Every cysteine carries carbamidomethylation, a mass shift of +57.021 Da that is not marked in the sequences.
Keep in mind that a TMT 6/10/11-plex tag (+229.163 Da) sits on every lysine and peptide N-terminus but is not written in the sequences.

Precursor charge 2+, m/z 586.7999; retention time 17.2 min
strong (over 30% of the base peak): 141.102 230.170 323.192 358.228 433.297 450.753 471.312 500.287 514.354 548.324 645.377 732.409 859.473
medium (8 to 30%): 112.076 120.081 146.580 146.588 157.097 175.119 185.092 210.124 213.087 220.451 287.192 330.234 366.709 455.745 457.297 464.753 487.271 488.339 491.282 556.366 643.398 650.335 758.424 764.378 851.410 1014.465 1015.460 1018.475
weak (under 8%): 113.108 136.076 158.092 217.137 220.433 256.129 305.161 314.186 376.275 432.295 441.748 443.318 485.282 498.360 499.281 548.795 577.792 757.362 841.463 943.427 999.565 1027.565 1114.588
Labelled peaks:
m/z 120.081: Imm-F
m/z 136.076: Imm-Y
m/z 158.092: y1-17
m/z 175.119: y1
m/z 230.170: tag ion
m/z 287.192: b1
m/z 305.161: y2-17
m/z 487.271: b3
m/z 577.792: parent-18(2+)
m/z 650.335: b4
m/z 757.362: y6
m/z 764.378: b5
m/z 851.410: b6
Matches:
- GEAYNSFR | good, 90%
Mods: only the fixed ones | Explained intensity: 14% | Bonds covered: 7 of 7 | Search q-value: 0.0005 | Order not fixed by the main ion series: none

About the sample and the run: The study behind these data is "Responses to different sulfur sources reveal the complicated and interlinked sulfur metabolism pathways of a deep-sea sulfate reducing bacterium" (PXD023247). The origin of the sample is Oceanidesulfovibrio marinus. Digestion enzyme: trypsin. Note that the data were acquired on Q Exactive Plus with HCD fragmentation.